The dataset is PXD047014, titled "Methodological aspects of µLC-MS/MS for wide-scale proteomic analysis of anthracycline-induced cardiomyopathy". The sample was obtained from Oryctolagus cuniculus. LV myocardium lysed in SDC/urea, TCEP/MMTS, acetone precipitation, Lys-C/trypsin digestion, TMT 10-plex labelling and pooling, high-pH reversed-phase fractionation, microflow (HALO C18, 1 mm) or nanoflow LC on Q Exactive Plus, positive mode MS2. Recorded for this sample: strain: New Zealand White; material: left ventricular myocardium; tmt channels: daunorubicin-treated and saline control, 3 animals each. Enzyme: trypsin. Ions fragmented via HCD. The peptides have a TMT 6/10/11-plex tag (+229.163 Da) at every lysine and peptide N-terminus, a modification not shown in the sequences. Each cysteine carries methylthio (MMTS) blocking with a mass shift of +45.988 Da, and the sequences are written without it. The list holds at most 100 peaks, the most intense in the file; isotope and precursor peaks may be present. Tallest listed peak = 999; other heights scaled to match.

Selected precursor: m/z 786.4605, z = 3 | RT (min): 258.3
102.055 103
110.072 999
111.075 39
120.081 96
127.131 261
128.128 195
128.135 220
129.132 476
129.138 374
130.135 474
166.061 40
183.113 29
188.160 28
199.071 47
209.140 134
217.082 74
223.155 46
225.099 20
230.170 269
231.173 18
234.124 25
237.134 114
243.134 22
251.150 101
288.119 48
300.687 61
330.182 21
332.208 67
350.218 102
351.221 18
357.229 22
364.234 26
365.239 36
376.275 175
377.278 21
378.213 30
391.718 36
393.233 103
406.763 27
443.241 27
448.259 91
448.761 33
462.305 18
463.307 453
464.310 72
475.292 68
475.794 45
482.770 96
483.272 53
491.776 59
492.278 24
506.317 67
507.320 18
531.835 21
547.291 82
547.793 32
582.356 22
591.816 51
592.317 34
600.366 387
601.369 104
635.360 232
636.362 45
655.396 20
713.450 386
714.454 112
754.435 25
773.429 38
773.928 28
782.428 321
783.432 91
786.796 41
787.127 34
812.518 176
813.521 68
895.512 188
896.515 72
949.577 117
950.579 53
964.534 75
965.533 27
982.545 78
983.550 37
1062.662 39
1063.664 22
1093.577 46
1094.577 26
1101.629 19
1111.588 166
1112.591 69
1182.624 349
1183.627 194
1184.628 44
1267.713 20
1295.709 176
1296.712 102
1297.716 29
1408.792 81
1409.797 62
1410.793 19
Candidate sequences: {"YLEFISEAIIHVLHSK": 0.99}
Mods: only the fixed ones; Molecular formula: C106[13C]8H179N23[15N]2O28; Intensity explained: 91%; Backbone bonds with an ion: 15 of 15; Protein match: Myoglobin (MB, P02170); Position in protein: 104-119; Organism: Oryctolagus cuniculus; Neutral mass: 2356.360 Da
Annotated peaks:
  376.275 y1+
  463.307 y2+
  600.366 y3+
  300.687 y3++
  713.450 y4+
  357.229 y4++
  812.518 y5+
  406.763 y5++
  949.577 y6+
  475.292 y6++
  1062.662 y7+
  531.835 y7++
  393.233 b1+
  506.317 b2+
  635.360 b3+
  782.428 b4+
  895.512 b5+
  982.545 b6+
  1111.588 b7+
  1182.624 b8+
  1295.709 b9+
  1408.792 b10+
  773.429 b11++
  223.155 y2-H2O++
  582.356 y3-H2O+
  964.534 b6-H2O+
  1093.577 b7-H2O+
  365.239 a1+
  754.435 a4+
  1267.713 a9+
  199.071 SE-H2O internal
  209.140 HV-CO internal
  217.082 SE internal
  225.099 HS internal
  237.134 HV internal
  243.134 LE internal
  251.150 IH internal
  288.119 SEA internal
  350.218 IHV internal
  364.234 IIH internal
  102.055 imm(E)
  110.072 imm(H)
  120.081 imm(F)
  230.170 tag ion
  127.131 reporter
  128.128 reporter
  128.135 reporter
  129.132 reporter
  129.138 reporter
  130.135 reporter
  111.075 imm(H) isotope
  231.173 tag ion isotope
  351.221 IHV internal isotope
  377.278 y1+ isotope
  464.310 y2+ isotope
  475.794 y6++ isotope
  507.320 b2+ isotope
  601.369 y3+ isotope
  636.362 b3+ isotope
  714.454 y4+ isotope
  773.928 b11++ isotope
  783.432 b4+ isotope
  813.521 y5+ isotope
  896.515 b5+ isotope
  950.579 y6+ isotope
  965.533 b6-H2O+ isotope
  983.550 b6+ isotope
  1063.664 y7+ isotope
  1094.577 b7-H2O+ isotope
  1112.591 b7+ isotope
  1183.627 b8+ isotope
  1184.628 b8+ 2nd isotope
  1296.712 b9+ isotope
  1297.716 b9+ 2nd isotope
  1409.797 b10+ isotope
  1410.793 b10+ 2nd isotope